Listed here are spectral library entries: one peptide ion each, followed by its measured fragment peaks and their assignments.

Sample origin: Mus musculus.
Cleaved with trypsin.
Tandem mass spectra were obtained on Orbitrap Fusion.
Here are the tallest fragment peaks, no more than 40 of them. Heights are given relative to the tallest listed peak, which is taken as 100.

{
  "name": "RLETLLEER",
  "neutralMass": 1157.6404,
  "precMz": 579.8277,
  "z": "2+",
  "peaks": [
  {"mz": 120.0803, "intensity": 22},
  {"mz": 129.1022, "intensity": 47},
  {"mz": 136.0759, "intensity": 100},
  {"mz": 147.1130, "intensity": 15},
  {"mz": 173.4751, "intensity": 11},
  {"mz": 175.1190, "intensity": 42, "annotation": "y1"},
  {"mz": 195.0757, "intensity": 12},
  {"mz": 244.1656, "intensity": 12},
  {"mz": 261.0868, "intensity": 10},
  {"mz": 304.1603, "intensity": 38, "annotation": "y2"},
  {"mz": 416.1998, "intensity": 27},
  {"mz": 451.1999, "intensity": 13},
  {"mz": 525.2836, "intensity": 13},
  {"mz": 562.3043, "intensity": 10},
  {"mz": 570.8196, "intensity": 10, "annotation": "precursor-H2O 2+"},
  {"mz": 571.3165, "intensity": 31, "annotation": "precursor-NH3 2+"},
  {"mz": 571.8190, "intensity": 41, "annotation": "precursor-NH3 2+ isotope"},
  {"mz": 605.2927, "intensity": 10},
  {"mz": 626.8026, "intensity": 8},
  {"mz": 658.8048, "intensity": 8},
  {"mz": 679.3571, "intensity": 8},
  {"mz": 684.3149, "intensity": 10},
  {"mz": 716.3206, "intensity": 19},
  {"mz": 726.4594, "intensity": 9, "annotation": "b6"},
  {"mz": 734.3327, "intensity": 13},
  {"mz": 760.4214, "intensity": 9, "annotation": "y6"},
  {"mz": 791.4136, "intensity": 10},
  {"mz": 825.3844, "intensity": 8},
  {"mz": 828.5031, "intensity": 8},
  {"mz": 831.3832, "intensity": 18},
  {"mz": 838.5038, "intensity": 21},
  {"mz": 855.4901, "intensity": 22, "annotation": "b7"},
  {"mz": 889.4542, "intensity": 8, "annotation": "y7"},
  {"mz": 906.4396, "intensity": 19},
  {"mz": 960.4568, "intensity": 10},
  {"mz": 970.4243, "intensity": 10},
  {"mz": 984.5361, "intensity": 9, "annotation": "b8"},
  {"mz": 985.5292, "intensity": 10, "annotation": "y8-NH3"},
  {"mz": 1002.5484, "intensity": 11, "annotation": "y8"},
  {"mz": 1008.9557, "intensity": 9}
]
}
Conf.: firm, 99%